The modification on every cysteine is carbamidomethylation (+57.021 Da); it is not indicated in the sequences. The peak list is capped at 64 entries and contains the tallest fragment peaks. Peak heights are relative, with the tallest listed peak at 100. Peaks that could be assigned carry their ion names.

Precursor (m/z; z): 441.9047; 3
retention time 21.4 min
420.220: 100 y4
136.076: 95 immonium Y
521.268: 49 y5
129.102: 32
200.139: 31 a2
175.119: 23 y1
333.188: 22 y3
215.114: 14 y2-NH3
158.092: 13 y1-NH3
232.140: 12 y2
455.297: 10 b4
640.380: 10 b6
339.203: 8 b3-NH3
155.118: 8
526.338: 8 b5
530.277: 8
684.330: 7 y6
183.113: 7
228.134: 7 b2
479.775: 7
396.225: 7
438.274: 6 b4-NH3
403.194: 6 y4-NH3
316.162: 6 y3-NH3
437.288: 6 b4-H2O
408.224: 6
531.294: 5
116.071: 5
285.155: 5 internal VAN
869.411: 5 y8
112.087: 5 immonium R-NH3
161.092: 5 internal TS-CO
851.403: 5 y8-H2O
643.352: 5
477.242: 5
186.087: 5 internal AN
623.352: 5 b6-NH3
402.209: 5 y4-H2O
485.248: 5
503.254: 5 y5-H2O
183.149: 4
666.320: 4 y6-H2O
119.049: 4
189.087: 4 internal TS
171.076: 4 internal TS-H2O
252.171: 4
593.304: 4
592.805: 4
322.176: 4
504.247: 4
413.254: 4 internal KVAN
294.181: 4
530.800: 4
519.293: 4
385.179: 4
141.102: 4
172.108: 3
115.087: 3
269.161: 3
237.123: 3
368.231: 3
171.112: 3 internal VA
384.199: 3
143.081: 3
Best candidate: NLKVANYTSTGR, almost certain, 99%
Modified residues: none | Molecular formula: C56H94N18O19 | Precursor error: -1.5 ppm | Backbone bonds with an ion: 9 of 11

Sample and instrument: The sample: run type: standard. Fragmentation | HCD. No biological sample was used; the peptides were synthesised.